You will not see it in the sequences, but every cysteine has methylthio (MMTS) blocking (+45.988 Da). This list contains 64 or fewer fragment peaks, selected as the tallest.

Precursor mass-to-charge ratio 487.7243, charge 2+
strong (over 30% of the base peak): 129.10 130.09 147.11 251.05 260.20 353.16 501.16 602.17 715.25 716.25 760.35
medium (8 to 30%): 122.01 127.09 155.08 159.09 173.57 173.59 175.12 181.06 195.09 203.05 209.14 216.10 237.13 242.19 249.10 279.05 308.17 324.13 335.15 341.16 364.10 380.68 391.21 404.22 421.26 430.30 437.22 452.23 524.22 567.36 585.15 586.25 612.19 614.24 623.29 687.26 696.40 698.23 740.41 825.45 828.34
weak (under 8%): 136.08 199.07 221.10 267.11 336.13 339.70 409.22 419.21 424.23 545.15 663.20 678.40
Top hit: CEEHGIIK (confidence 0.99)
Formula: C40H67N11O13S2 | Calculated mass: 973.4361 Da | Intensity explained: 51% | Bond coverage: 7 of 7 | Source protein: Major urinary protein 4 (Mup4, P11590) | Protein positions: 154-161 | Organism: Mus musculus | Neutral mass: 973.434 Da
Matched peaks:
- 147.11: y1
- 260.20: y2
- 430.30: y4
- 567.36: y5
- 696.40: y6
- 825.45: y7
- 279.05: b2
- 545.15: b4
- 602.17: b5
- 715.25: b6
- 828.34: b7
- 129.10: y1-H2O
- 130.09: y1-NH3
- 242.19: y2-H2O
- 678.40: y6-H2O
- 339.70: y6-H2O++
- 404.22: y7-H2O++
- 122.01: a1
- 251.05: a2
- 687.26: a6
- 308.17: HGI internal
- 324.13: EHG internal
- 421.26: HGII internal
- 437.22: EHGI internal

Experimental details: Material from Mus musculus was analysed. Protease: trypsin. How were the spectra acquired? On Orbitrap Fusion ETD, using HCD.